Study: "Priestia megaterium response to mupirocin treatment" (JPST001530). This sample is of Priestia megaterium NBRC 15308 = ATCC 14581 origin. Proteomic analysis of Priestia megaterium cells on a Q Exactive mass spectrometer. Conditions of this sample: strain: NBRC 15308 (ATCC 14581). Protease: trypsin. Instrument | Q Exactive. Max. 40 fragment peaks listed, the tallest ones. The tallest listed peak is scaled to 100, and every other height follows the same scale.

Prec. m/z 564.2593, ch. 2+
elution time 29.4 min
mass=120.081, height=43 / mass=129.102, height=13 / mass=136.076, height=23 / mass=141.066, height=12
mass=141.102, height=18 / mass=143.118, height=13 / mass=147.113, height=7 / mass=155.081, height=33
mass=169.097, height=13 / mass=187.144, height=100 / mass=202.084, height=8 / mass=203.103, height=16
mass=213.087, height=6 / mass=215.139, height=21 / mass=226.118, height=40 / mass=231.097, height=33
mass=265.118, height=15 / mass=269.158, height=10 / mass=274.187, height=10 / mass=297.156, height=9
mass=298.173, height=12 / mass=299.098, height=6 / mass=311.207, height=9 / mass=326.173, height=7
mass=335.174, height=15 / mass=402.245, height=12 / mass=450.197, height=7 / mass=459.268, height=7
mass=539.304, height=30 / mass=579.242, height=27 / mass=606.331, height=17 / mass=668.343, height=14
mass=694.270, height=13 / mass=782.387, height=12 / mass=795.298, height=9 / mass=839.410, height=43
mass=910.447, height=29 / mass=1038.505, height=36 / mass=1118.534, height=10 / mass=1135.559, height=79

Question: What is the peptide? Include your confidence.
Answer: YENDFGQVR
ID confidence: 99%

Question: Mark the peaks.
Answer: 274.19 -> y2; 402.25 -> y3; 459.27 -> y4; 606.33 -> y5; 265.12 -> a2; 120.08 -> imm F; 136.08 -> imm Y

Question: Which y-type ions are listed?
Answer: y2, y3, y4 and y5.

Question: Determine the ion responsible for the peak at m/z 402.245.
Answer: m/z 402.245 is labelled y3, which refers to the last 3 residues (QVR), charge 1+.

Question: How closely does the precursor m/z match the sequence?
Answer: The calculated m/z equals 564.2594; accordingly, the error equals -0.3 ppm.

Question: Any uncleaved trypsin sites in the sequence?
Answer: Missed cleavages: none.